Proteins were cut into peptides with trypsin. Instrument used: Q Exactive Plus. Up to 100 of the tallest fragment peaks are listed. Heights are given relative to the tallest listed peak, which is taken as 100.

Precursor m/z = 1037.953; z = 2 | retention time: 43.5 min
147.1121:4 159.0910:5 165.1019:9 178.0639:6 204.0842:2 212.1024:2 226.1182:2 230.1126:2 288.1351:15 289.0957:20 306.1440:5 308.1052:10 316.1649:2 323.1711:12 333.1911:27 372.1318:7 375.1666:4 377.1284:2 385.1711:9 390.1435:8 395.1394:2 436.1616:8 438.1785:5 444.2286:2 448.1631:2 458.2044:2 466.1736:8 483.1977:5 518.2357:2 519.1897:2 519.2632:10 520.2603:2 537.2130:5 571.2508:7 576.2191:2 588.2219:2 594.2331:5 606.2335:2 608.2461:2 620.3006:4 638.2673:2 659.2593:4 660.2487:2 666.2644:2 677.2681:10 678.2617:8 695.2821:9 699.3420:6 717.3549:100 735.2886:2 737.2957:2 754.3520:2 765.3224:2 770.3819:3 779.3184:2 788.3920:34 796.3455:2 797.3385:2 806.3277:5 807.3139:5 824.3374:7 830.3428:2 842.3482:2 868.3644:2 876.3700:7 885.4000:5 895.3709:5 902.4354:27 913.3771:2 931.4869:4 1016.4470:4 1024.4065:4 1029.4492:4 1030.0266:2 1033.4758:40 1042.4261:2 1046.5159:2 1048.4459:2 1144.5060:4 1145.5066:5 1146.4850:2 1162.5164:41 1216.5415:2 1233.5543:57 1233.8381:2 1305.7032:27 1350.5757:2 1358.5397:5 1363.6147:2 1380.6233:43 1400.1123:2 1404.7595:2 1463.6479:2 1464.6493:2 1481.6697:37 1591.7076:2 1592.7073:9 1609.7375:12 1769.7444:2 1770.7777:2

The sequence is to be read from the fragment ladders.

Precursor m/z = 1037.953, charge = 2+, neutral mass = 2073.891 Da.

The y ladder begins at 19.018 (water plus a proton) and is read from the C-terminus:
y1 147.1121: +128.0943 = K
y2 333.1911: +186.0790 = W
y? 620.3006: +287.1095 = a gap, perhaps T + W
y? 717.3549: +97.0543 = P
y? 788.3920: +71.0371 = A
y? 902.4354: +114.0434 = N
y? 1033.4758: +131.0404 = M
y? 1162.5164: +129.0406 = E
y? 1233.5543: +71.0379 = A
y? 1380.6233: +147.0690 = F
y? 1481.6697: +101.0464 = T
y? 1609.7375: +128.0678 = Q
MH+ - last y ion: 465.16 = a gap that this step does not resolve

Beginning at a proton (1.007), read the b ions from the N-terminus:
b? 306.1440: +305.1367 = a gap that this step does not resolve
b? 466.1736: +160.0296 = C(+57.02)
b? 594.2331: +128.0595 = Q
b? 695.2821: +101.0490 = T
b? 842.3482: +147.0661 = F
b? 913.3771: +71.0289 = A
b? 1042.4261: +129.0490 = E
b? 1358.5397: +316.1136 = a gap, perhaps C(+57.02) + R

Reading, N- to C-terminus: {305.1367}C(cam)QTFAEMNAP{287.1095}WK (unresolved stretches are given as masses).

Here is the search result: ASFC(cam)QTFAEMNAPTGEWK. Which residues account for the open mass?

- ASF: calculated 305.138, observed 305.1367
- TGE: calculated 287.112, observed 287.1095
The peptide's calculated mass is 2073.892 Da.

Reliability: 0.99
Annotated peaks: y6 717.3549; y11 1233.5543; y12 1380.6233; y10 1162.5164; y9 1033.4758; y13 1481.6697; y7 788.3920; y2 333.1911; y8 902.4354; int. C(cam)Q 289.0957; b3-H2O 288.1351; y14 1609.7375; b6-H2O 677.2681; int. FC(cam) 308.1052; y14-NH3 1592.7073; b6 695.2821; int. PTGE 385.1711; b4 466.1736; int. FC(cam)Q 436.1616; int. C(cam)QT 390.1435; int. C(cam)QT-H2O 372.1318; b7-H2O 824.3374; int. PTGEW 571.2508; y15-H2O 2+ 876.3700; y6-H2O 699.3420; Imm-W 159.0910; b12 1358.5397; b8-H2O 895.3709; b5 594.2331; y10-H2O 13C 1145.5066; a4 438.1785; b3 306.1440; int. FC(cam)QT 537.2130; y10-H2O 1144.5060; y5 620.3006; y1 147.1121; y9-NH3 1016.4470; y7-H2O 770.3819; b7 842.3482; y2-NH3 316.1649; b5-H2O 576.2191; b4-H2O 448.1631; y14-H2O 1591.7076; b9 1042.4261; int. QT 230.1126; int. QT-H2O 212.1024; y15 1769.7444; y13-NH3 1464.6493; b8 913.3771; int. SFC(cam) 395.1394; y13-H2O 1463.6479; int. SFC(cam)-H2O 377.1284